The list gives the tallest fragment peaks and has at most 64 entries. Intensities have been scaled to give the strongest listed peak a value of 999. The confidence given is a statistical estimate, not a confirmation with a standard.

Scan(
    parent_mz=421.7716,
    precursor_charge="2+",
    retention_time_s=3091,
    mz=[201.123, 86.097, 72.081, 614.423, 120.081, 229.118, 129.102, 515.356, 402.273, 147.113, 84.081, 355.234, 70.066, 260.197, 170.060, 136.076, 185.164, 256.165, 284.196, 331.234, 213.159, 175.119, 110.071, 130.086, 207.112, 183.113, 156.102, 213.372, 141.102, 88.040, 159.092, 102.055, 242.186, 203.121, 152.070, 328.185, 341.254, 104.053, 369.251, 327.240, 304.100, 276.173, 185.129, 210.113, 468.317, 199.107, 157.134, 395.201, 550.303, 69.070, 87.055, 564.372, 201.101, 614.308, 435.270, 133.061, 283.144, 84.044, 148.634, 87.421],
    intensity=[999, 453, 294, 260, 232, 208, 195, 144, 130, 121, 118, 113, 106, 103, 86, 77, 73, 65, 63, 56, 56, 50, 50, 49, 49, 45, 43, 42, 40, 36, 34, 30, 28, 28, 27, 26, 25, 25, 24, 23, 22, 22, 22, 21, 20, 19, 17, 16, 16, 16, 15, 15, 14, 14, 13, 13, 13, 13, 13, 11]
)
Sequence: DIVIAALK
Assignment confidence: secure, 99%
Modifications: none | Calculated monoisotopic mass: 841.5273 Da | Error: +1.6 ppm | Cleavages seen: 6 of 7 | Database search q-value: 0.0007 | Measured neutral mass: 841.529 Da | Order taken from the database: D1-I2
Fragment ions: immonium V 72.081, immonium K-NH3 84.081, immonium L/I 86.097, a1+ 88.040, y1-H2O+ 129.102, y1-NH3+ 130.086, y1+ 147.113, internal IA-CO 157.134, internal IA 185.129, internal IV-CO 185.164, a2+ 201.123, internal IV 213.159, b2+ 229.118, y2-H2O+ 242.186, internal IAA 256.165, y2+ 260.197, internal VIA 284.196, b3+ 328.185, y3+ 331.234, internal VIAA 355.234, internal IAAL 369.251, y4+ 402.273, y5+ 515.356, y6+ 614.423

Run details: Sample from Maribacter sp. MAR_2009_72. Sample details: strain: MAR_2009_72 (DSM 29384); material: cells; medium: HaHa_100V with 0.3 g/L casamino acids; treatment: galactose; dose: 2 g/L; time: harvest at OD600 0.25. Cleavage enzyme: trypsin. Fragmentation: HCD; instrument: Q Exactive HF.